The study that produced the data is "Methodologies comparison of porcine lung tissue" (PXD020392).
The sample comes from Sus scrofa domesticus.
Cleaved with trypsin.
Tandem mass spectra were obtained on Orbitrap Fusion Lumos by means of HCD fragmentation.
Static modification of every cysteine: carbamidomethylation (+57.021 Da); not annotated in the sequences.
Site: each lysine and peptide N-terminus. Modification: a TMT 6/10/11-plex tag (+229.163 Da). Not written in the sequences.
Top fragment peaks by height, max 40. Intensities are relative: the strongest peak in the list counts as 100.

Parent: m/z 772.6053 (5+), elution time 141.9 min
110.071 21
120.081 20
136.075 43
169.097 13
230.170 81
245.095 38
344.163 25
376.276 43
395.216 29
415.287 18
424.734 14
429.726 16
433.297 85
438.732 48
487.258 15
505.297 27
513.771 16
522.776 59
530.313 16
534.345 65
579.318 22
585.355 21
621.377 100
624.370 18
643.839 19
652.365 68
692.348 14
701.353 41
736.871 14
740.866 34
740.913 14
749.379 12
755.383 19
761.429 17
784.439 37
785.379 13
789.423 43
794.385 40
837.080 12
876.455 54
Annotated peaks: y1 +K (376.276) | y2 +G (433.297) | y3 +T (534.345) | y4 +S (621.377) | y5 +Y (784.439) | b3 +FGA (505.297) | b4 +F (652.365) | b5 +H (789.423) | b5++ (395.216) | b6 +S (876.455) | b6++ (438.732) | b7++ +P (487.258) | b8++ +A (522.776) | b9++ +L (579.318) | b10++ +E (643.839) | b11++ +D (701.353) | b12++ +A (736.871) | b13++ +D (794.385) | b17+++ (755.383) | y2-H2O (415.287) | b6-H2O++ (429.726) | b8-H2O++ (513.771) | b11-H2O++ (692.348) | b13-H2O++ (785.379) | a4 (624.370) | a5 (761.429) | int. PA (169.097) | int. PM[+15.9949] (245.095) | int. PM[+15.9949]V (344.163) | int. DGK (530.313) | immonium H (110.071) | immonium F (120.081) | immonium Y (136.075) | cleaved tag (230.170)
Peptide: FGAFHSPALEDADFDGKPM[+15.9949]VLVAGQYSTGK (0.99)
Modifications: oxidation on M19 | Share of listed intensity explained: 92% | Neutral mass: 3857.990 Da | Order not shown by the fragments: F1-A3, F14-K17, P18-Q25